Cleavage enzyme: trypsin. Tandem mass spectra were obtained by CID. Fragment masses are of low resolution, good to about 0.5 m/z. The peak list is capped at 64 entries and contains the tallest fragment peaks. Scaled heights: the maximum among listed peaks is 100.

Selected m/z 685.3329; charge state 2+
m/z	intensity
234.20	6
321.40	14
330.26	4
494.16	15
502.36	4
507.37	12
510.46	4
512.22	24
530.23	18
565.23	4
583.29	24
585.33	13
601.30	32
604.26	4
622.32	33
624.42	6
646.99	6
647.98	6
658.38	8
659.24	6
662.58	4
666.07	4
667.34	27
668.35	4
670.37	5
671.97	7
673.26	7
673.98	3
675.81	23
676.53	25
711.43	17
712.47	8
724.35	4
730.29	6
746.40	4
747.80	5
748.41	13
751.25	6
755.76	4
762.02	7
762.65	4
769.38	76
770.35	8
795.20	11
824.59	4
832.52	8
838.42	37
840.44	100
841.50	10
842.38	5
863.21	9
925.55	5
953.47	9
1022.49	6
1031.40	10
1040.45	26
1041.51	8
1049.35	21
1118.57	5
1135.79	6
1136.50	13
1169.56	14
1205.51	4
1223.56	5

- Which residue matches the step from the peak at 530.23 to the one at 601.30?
  A difference of 71.07 is observed; it matches alanine (A), residue mass 71.04.

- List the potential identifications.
  1) SIESLAFDWSSK (secure)

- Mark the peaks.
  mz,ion
234.20,y2+
330.26,b3+
502.36,a5+
507.37,y4+
512.22,b5-H2O+
530.23,b5+
583.29,b6-H2O+
585.33,y10++
601.30,b6+
604.26,y5-H2O+
622.32,y5+
676.53,precursor-H2O++
730.29,b7-H2O+
748.41,b7+
769.38,y6+
770.35,y6+ iso1
840.44,y7+
841.50,y7+ iso1
953.47,y8+
1022.49,y9-H2O+
1031.40,b9-H2O+
1040.45,y9+
1041.51,y9+ iso1
1118.57,b10-H2O+
1136.50,b10+
1169.56,y10+
1205.51,b11-H2O+
1223.56,b11+

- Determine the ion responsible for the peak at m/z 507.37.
  The annotation at m/z 507.37 is y4+, which stands for the last 4 residues (WSSK), charge 1+.

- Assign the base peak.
  The peak at m/z 840.44 is assigned to y7+, which represents the last 7 residues (AFDWSSK), charge 1+.

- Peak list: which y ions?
  y2, y4, y5, y6, y7, y8, y9 and y10.

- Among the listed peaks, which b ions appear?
  b3, b5, b6, b7, b10 and b11.